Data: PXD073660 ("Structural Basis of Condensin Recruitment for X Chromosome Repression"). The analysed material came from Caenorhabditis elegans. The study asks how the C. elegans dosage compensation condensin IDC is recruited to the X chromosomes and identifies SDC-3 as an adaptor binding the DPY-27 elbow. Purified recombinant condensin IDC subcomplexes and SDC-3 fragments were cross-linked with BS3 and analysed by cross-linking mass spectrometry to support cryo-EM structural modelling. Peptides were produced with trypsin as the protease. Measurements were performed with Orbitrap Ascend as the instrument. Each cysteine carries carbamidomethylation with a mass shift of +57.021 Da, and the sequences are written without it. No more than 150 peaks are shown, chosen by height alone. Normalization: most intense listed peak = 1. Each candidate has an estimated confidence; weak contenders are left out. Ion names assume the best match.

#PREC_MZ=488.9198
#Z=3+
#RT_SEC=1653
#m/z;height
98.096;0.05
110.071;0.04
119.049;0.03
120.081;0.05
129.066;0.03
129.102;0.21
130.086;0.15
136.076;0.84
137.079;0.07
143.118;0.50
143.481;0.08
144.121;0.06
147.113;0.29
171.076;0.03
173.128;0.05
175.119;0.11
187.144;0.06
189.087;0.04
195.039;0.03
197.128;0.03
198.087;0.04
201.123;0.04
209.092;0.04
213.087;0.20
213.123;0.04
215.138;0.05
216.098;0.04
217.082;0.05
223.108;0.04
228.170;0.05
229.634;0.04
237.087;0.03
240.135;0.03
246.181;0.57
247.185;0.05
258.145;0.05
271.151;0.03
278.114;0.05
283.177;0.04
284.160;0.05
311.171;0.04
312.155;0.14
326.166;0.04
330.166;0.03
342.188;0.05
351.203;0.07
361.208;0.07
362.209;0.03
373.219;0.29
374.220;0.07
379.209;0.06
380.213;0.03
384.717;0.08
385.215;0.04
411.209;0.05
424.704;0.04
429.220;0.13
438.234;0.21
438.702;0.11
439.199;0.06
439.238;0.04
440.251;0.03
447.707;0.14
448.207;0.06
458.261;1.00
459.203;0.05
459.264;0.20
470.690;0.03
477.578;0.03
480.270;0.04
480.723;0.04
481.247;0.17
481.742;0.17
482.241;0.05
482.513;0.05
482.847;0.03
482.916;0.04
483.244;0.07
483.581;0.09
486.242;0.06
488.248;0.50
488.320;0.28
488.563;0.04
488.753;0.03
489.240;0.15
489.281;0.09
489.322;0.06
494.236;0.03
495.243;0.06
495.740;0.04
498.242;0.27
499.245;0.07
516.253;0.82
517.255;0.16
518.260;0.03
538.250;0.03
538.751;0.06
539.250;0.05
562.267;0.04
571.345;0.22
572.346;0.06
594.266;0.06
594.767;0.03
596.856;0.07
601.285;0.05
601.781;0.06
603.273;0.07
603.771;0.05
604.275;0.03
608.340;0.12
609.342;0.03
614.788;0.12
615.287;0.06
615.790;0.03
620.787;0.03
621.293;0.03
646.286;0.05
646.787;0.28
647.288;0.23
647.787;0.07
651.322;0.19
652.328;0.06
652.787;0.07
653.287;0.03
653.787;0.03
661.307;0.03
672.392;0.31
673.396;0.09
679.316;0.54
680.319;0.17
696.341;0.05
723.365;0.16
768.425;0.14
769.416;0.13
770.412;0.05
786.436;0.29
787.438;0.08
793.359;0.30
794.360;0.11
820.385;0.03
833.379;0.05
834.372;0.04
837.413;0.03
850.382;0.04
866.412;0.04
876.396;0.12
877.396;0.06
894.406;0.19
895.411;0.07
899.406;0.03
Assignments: y1-H2O+ = 129.102 | y1-NH3+ = 130.086 | immonium Y = 136.076 | immonium Y isotope = 137.079 | y1+ = 147.113 | internal TL-CO = 187.144 | internal TL-H2O = 197.128 | internal NT-H2O = 198.087 | internal PD = 213.087 | internal TL = 215.138 | internal NT = 216.098 | y2-H2O+ = 228.170 | y4++ = 229.634 | y2+ = 246.181 | y2+ isotope = 247.185 | b2+ = 271.151 | internal YN = 278.114 | internal PDV = 312.155 | b3+ = 342.188 | y3+ = 361.208 | y3+ isotope = 362.209 | y7-H2O++ = 384.717 | y7-H2O++ isotope = 385.215 | b4-H2O+ = 411.209 | b4+ = 429.220 | b8-H2O++ = 438.702 | b8-H2O++ isotope = 439.199 | y4-H2O+ = 440.251 | b8++ = 447.707 | b8++ isotope = 448.207 | y4+ = 458.261 | y4+ isotope = 459.264 | parent-H2O+++ = 482.916 | parent-NH3+++ = 483.244 | parent-NH3+++ isotope = 483.581 | b9-H2O++ = 495.243 | b9-H2O++ isotope = 495.740 | b5-H2O+ = 498.242 | b5-H2O+ isotope = 499.245 | b5+ = 516.253 | b5+ isotope = 517.255 | b5+ 2nd isotope = 518.260 | y5+ = 571.345 | y5+ isotope = 572.346 | b11-H2O++ = 601.285 | b11-NH3++ = 601.781 | a6+ = 651.322 | a6+ isotope = 652.328 | b6-H2O+ = 661.307 | y6+ = 672.392 | y6+ isotope = 673.396 | b6+ = 679.316 | b6+ isotope = 680.319 | y7-H2O+ = 768.425 | y7-NH3+ = 769.416 | y7+ = 786.436 | y7+ isotope = 787.438 | b7+ = 793.359 | b7+ isotope = 794.360 | a8+ = 866.412 | b8-H2O+ = 876.396 | b8-H2O+ isotope = 877.396 | b8+ = 894.406 | b8+ isotope = 895.411
Peptide call: RNASSYNTLPDVK
Certainty: 99%
Could also be: none found
PTMs: none | Precursor error: +0.5 ppm | Share of listed intensity explained: 60% | Bond coverage: 11 of 12 | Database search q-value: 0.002 | Protein match: Mitotic chromosome and X-chromosome-associated protein mix-1 (mix-1, Q09591) | Position in protein: 590-602 | Organism: Caenorhabditis elegans | Neutral mass: 1463.738 Da | Cleavage: one end was not made by the enzyme | Order taken from the database: R1-N2